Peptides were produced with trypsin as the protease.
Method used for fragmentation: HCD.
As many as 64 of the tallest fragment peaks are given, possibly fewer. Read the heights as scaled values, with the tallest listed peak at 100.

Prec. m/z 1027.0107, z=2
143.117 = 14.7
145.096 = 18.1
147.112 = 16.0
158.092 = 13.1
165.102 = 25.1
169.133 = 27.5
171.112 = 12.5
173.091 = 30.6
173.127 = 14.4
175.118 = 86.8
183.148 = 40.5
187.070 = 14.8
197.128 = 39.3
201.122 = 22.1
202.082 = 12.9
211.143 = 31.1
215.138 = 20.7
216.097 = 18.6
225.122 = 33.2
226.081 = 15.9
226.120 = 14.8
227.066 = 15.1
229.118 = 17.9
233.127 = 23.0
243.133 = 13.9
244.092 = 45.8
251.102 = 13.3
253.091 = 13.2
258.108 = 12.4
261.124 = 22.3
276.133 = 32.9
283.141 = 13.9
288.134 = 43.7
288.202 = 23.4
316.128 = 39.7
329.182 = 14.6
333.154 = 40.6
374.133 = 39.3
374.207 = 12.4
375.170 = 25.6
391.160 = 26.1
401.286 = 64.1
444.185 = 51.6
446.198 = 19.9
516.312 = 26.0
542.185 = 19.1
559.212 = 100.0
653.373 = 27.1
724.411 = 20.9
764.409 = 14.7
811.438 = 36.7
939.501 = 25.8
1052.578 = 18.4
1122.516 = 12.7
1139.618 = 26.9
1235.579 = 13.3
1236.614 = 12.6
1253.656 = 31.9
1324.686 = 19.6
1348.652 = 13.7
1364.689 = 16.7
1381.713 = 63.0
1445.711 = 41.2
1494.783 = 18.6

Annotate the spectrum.
ion	m/z
y1 +R	175.118
y2 +L	288.202
y3 +L	401.286
y4 +D	516.312
y5 +H	653.373
y6 +A	724.411
y7 +S	811.438
y8 +Q	939.501
y9 +L	1052.578
y10 +S	1139.618
y11 +N	1253.656
y12 +A	1324.686
y13 +G	1381.713
y14 +I	1494.783
b3 +(pyro)-QGF	316.128
b4 +Q	444.185
b5 +D	559.212
y1-NH3	158.092
y13-NH3	1364.689
b5-NH3	542.185
a3	288.134
int IG-CO	143.117
int IG	171.112
int SL-CO	173.127
int SL	201.122
int NS	202.082
int QS	216.097
int DI	229.118
int QD	244.092
int HD	253.091
int FQ	276.133
int SLQ	329.182
int GFQ	333.154
int FQD	391.160

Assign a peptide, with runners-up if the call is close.
(pyro)-QGFQDIGANSLQSAHDLLR 99%

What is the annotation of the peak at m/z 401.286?
What appears at m/z 401.286 is y3, namely the last 3 residues (LLR), charge 1+.

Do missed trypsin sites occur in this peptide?
There are none.

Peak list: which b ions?
b3, b4 and b5.

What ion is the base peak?
m/z 559.212, ion b5, the first 5 residues (QGFQD), charge 1+.